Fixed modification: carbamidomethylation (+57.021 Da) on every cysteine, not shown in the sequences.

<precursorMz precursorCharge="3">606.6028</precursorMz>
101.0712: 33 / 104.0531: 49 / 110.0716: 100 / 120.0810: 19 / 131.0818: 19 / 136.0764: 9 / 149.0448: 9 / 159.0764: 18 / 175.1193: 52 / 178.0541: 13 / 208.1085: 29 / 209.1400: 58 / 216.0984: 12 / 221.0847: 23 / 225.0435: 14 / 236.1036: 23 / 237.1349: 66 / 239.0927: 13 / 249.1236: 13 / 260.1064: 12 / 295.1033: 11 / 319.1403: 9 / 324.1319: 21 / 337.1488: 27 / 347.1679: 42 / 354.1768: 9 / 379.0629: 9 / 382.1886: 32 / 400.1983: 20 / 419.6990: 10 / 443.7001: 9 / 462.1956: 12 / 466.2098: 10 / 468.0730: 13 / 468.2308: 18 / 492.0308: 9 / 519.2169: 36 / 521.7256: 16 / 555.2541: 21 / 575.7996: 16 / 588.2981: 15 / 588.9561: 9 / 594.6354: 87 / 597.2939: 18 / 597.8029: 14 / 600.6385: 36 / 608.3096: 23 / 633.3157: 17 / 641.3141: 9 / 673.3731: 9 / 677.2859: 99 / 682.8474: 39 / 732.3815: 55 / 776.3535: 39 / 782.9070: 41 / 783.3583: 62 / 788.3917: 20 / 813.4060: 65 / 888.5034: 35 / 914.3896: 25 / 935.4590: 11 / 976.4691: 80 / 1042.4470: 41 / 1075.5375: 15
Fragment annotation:
- 175.1193: y1
- 347.1679: y3
- 462.1956: y4
- 519.2169: y5
- 677.2859: y7
- 776.3535: y8
- 159.0764: b2
- 555.2541: b6
- 914.3896: b9
- 1042.4470: b10
- 521.7256: b10 2+
- 443.7001: y9-H2O 2+
- 131.0818: a2
- 216.0984: int. ASG
- 101.0712: Imm-Q
- 104.0531: Imm-M
- 110.0716: Imm-H
Match: SAATHSPMMQVASGN[Deamidated]GDR [near certain, 99%]
Mods: deamidation on N15; Calculated monoisotopic mass: 1816.7832 Da; Explained intensity: 35%; Backbone bonds with an ion: 9 of 17; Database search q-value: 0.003; Source protein: BAG family molecular chaperone regulator 3 (BAG3, O95817); Residues: 2-19; Order not shown by the fragments: S1-A2, A3-S6, P7-M9, A12-S13, G16-D17

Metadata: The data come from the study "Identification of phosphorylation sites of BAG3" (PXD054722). Source organism: Homo sapiens. Sample conditions: strain: HEK293; material: cells; genotype: BAG3-FLAG + empty Myc vector; extract: anti-FLAG immunoprecipitate, BAG3 gel band, trypsin digest. The digest was prepared with trypsin. Acquisition details: instrument Q Exactive, fragmentation HCD.